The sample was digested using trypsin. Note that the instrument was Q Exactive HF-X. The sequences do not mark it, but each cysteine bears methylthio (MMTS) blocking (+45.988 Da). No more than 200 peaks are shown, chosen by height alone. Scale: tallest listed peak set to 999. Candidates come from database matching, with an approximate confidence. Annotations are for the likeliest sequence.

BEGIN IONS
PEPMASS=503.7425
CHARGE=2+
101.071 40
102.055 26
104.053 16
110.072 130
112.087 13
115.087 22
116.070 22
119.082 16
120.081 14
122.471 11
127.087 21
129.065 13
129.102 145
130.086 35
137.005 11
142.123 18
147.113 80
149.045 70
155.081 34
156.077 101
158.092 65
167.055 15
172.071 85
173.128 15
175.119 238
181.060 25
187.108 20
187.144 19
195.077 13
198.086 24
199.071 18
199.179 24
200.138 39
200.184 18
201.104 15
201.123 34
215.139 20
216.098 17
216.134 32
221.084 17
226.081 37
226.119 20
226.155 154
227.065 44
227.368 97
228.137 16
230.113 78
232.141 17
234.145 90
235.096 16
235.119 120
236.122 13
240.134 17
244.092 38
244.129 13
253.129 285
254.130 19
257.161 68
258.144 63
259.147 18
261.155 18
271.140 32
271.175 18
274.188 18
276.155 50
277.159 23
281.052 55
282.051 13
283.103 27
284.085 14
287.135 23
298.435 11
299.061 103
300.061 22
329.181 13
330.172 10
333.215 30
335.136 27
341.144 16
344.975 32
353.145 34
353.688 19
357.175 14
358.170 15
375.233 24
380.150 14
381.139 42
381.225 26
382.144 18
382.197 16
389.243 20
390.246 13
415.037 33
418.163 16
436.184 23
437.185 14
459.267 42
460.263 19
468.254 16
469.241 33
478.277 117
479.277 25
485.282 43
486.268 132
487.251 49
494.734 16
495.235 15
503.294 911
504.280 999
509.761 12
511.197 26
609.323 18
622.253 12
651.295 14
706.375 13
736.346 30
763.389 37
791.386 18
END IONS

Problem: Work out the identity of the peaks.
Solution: a1 = 101.07; imm M = 104.05; imm H = 110.07; y1 = 156.08; a2 = 216.10; b2-H2O = 226.08; b2-NH3 = 227.07; y2-H2O = 235.12; y2-H2O+i = 236.12; b2 = 244.09; y2 = 253.13; y2+i = 254.13; b3-H2O = 283.10; b3-NH3 = 284.09; y6(2+) = 353.69; b4-H2O = 380.15; b4-NH3 = 381.14; y3 = 381.23; b4-NH3+i = 382.14; y7(2+) = 382.20; y4-H2O = 460.26; y4 = 478.28; y4+i = 479.28; precursor-H2O(2+) = 494.73; precursor-H2O(2+)+i = 495.24; b5-H2O = 511.20; y5 = 609.32; y6 = 706.38; b7-H2O = 736.35; y7 = 763.39

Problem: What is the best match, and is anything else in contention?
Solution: QDGPMPKPH (firm, 99%)

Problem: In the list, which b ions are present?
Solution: b2.